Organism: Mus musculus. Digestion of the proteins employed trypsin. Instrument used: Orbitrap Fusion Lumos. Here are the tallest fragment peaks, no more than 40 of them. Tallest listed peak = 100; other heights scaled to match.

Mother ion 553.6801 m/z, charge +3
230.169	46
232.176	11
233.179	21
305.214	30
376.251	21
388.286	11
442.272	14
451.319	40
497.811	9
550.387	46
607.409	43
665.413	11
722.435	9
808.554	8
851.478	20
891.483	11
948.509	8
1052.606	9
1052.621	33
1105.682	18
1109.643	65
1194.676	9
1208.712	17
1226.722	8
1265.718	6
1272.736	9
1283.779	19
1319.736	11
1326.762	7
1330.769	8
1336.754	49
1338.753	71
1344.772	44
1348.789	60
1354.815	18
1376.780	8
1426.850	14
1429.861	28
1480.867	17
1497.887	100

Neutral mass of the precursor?
1658.018 Da [(m/z − 1.00728) × 3].

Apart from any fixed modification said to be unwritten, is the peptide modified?
Yes, modified as follows: a TMTpro tag on the N-terminus, a TMTpro tag on K2 and a TMTpro tag on K7.

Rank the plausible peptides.
  [TMTpro]-AK[TMTpro]GEDVK[TMTpro]	0.98

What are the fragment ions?
y1	451.319
y2	550.387
y3	665.413
y5	851.478
y6	1283.779
b1	376.251
b2	808.554
b4²⁺	497.811
b5	1109.643
b6	1208.712
cleaved tag	305.214

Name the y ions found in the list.
y1, y2, y3, y5 and y6.

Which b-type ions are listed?
b1, b2, b4, b5 and b6.